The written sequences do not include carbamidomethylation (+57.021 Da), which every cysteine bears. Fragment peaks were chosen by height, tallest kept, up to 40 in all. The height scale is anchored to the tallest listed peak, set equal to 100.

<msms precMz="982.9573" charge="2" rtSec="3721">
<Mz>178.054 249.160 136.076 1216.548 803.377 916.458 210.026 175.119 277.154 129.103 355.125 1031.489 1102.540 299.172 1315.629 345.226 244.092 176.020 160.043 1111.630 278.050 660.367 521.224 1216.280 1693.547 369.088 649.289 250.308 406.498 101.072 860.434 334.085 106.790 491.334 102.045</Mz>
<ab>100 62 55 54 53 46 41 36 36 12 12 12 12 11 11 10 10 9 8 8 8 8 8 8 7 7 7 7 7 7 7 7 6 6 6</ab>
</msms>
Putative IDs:
  YLEDQVNADLPCEIER picked at isotope +1 | 90%
Theoretical neutral mass: 1962.8993 Da
Matched intensity: 58%
Bonds covered: 9 of 15
Protein match: Phosphoenolpyruvate carboxykinase, cytosolic [GTP] (PCK1, P35558)
Location: 595-610
Order not shown by the fragments: Y1-L2, E3-D4, P11-E15
Interpreted peaks: 249.16 a2, 136.08 immonium Y, 1216.55 y10, 803.38 y6, 916.46 y7, 175.12 y1, 277.15 b2, 1031.49 y8, 1102.54 y9, 1315.63 y11, 244.09 internal DQ, 521.22 b4, 649.29 b5, 101.07 immonium Q

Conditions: The origin of the sample is Homo sapiens. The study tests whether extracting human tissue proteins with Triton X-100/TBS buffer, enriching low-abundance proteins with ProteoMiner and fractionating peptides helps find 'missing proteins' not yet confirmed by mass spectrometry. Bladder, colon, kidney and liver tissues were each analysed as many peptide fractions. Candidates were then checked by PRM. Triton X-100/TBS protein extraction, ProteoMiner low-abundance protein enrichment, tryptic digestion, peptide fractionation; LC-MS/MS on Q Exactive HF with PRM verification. Recorded for this sample: material: colon tissue; method: LC-MS/MS, Q Exactive HF. Cleaved with trypsin. The peptide ions were fragmented by HCD.